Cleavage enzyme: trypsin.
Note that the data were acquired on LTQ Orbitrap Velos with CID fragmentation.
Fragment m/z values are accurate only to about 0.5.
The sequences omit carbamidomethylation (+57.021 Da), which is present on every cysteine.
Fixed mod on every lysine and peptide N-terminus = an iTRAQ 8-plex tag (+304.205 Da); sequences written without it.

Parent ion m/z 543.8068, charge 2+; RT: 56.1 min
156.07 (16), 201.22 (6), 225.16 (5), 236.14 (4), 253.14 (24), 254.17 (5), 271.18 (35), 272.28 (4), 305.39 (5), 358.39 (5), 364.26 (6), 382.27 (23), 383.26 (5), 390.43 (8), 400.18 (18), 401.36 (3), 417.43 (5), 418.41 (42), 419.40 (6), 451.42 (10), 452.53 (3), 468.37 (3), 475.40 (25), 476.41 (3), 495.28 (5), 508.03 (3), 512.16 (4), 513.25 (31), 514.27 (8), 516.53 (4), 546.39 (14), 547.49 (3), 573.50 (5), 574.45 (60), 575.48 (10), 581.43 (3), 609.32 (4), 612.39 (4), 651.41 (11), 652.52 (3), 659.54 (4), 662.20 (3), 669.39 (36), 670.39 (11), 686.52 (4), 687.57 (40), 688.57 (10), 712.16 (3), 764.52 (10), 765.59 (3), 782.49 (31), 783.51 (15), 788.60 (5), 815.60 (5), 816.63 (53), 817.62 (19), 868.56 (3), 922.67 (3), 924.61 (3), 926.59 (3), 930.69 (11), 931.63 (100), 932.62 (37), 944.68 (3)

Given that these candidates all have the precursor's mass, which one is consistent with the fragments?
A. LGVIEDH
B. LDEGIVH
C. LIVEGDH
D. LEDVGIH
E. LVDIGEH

It is A, LGVIEDH. Matched b and y ions stand at 12 for A, 5 for B, 6 for C, 6 for D and 4 for E.

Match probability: 99%
Fragment assignments:
  156.07 y1
  253.14 y2-H2O
  271.18 y2
  382.27 y3-H2O
  383.26 y3-H2O+i
  390.43 a1
  400.18 y3
  401.36 y3+i
  418.41 b1
  419.40 b1+i
  475.40 b2
  476.41 b2+i
  495.28 y4-H2O
  513.25 y4
  514.27 y4+i
  546.39 a3
  574.45 b3
  575.48 b3+i
  612.39 y5
  651.41 y6-H2O
  652.52 y6-H2O+i
  659.54 a4
  669.39 y6
  670.39 y6+i
  687.57 b4
  688.57 b4+i
  788.60 a5
  816.63 b5
  817.62 b5+i
  931.63 b6
  932.62 b6+i